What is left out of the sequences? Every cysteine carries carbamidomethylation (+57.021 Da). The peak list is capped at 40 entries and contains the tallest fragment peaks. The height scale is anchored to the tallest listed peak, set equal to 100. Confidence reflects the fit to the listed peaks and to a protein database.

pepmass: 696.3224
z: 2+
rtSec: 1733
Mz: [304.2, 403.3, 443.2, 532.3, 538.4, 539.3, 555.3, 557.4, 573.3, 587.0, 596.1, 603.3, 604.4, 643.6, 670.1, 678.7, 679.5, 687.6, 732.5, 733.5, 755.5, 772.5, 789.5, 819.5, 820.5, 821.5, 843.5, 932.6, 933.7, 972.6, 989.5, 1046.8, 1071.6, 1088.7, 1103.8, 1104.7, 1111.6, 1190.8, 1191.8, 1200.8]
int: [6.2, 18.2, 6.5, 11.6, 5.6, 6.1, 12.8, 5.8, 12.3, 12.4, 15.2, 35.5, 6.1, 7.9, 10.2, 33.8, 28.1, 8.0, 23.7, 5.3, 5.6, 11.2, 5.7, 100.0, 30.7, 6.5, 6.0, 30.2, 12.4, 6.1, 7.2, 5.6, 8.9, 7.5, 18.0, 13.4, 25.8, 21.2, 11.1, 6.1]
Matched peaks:
m/z 304.2: y(2) +ER
m/z 403.3: y(3) +V
m/z 532.3: y(4) +E
m/z 603.3: y(5) +A
m/z 732.5: y(6) +E
m/z 819.5: y(7) +S
m/z 932.6: y(8) +L
m/z 1046.8: y(9) +N
m/z 1103.8: y(10) +G
m/z 1190.8: y(11) +S
m/z 596.1: y(11)++
m/z 573.3: b(6)
m/z 789.5: b(8) +SE
m/z 989.5: b(10) +AE
m/z 1088.7: b(11) +V
m/z 587.0: y(11)-H2O++
m/z 443.2: b(5)-NH3
m/z 555.3: b(6)-H2O
m/z 643.6: b(7)-NH3
m/z 772.5: b(8)-NH3
m/z 843.5: b(9)-NH3
m/z 972.6: b(10)-NH3
m/z 1071.6: b(11)-NH3
m/z 687.6: prec-H2O++
m/z 604.4: y(5) M+1
m/z 733.5: y(6) M+1
m/z 820.5: y(7) M+1
m/z 933.7: y(8) M+1
m/z 1104.7: y(10) M+1
m/z 1191.8: y(11) M+1
Candidates, best first:
1. SNSGNLSEAEVER (secure, 99%)
Monoisotopic mass: 1390.6325 Da
Precursor error: -1.6 ppm
Bond coverage: 10 of 12
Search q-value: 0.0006
Source protein: Chaperone protein DnaK (dnaK, Q6MT06)
Protein positions: 474-486
Order not fixed by the main ion series: S1-N2, E12-R13

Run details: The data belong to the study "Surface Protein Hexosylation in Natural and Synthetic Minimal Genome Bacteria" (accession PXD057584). Species in the dataset: Mycoplasmoides genitalium G37 and Mycoplasma mycoides subsp. capri str. GM12. Sample conditions: strain: JCVI-Syn3A; material: membrane-enriched cell fraction; genotype: synthetic minimal genome; medium: SP4 medium with 3 mg/mL maltose; time: stationary phase; extract: trypsin/Lys-C digest, C18 cleanup. The enzyme used for digestion was trypsin. Spectrometer: LTQ Orbitrap Velos Pro. MS2 resolution: low (0.5 m/z tolerance).